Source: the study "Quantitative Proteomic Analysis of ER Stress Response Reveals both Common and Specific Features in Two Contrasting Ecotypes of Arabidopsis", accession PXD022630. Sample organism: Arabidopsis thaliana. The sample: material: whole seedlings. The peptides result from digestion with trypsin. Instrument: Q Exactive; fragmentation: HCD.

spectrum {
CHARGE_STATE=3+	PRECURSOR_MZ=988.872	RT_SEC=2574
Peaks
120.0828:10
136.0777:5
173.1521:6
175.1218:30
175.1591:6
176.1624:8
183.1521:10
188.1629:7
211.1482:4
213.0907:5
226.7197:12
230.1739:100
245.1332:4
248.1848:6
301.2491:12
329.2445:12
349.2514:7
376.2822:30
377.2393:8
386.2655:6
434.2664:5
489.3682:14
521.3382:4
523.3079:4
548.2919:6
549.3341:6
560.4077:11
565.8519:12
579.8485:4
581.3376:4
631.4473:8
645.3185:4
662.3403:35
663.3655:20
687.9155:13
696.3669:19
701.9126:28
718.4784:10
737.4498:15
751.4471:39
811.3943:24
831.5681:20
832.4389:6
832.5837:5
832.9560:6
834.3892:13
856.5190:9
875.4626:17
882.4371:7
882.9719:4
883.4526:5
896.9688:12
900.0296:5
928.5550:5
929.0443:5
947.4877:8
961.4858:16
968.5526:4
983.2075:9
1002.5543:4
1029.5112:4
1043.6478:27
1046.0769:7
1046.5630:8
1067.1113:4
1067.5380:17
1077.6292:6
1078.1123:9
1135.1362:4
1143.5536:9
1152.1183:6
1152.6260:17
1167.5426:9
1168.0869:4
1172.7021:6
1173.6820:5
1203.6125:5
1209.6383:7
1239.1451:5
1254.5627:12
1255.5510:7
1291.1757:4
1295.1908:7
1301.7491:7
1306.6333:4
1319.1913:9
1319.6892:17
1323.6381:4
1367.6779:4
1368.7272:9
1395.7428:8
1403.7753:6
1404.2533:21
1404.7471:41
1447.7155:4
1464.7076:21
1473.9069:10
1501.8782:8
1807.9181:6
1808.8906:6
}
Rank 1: [TMT6plex]-FGFDDAFNYK[TMT6plex]EEPDLSAALK[TMT6plex]
Posterior probability: 99%
PTMs: a TMT 6/10/11-plex tag on the N-terminus, a TMT 6/10/11-plex tag on K10 and a TMT 6/10/11-plex tag on K20 | Bond coverage: 18 of 19 | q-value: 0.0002 | Neutral mass: 2963.594 Da | Order not fixed by the main ion series: P13-D14
Fragment matches: 376.2822 y1 | 489.3682 y2 | 560.4077 y3 | 631.4473 y4 | 718.4784 y5 | 831.5681 y6 | 1043.6478 y8 | 1172.7021 y9 | 1301.7491 y10 | 968.5526 y13 2+ | 1077.6292 y15 2+ | 1135.1362 y16 2+ | 377.2393 b1 | 434.2664 b2 | 581.3376 b3 | 696.3669 b4 | 811.3943 b5 | 882.4371 b6 | 1029.5112 b7 | 1143.5536 b8 | 1306.6333 b9 | 832.4389 b10 2+ | 896.9688 b11 2+ | 961.4858 b12 2+ | 1067.5380 b14 2+ | 1295.1908 b19 2+ | 349.2514 a1 | 983.2075 p-NH3 3+ | 120.0828 immonium F | 136.0777 immonium Y | 230.1739 tag ion | 832.5837 y6 isotope | 883.4526 b6 isotope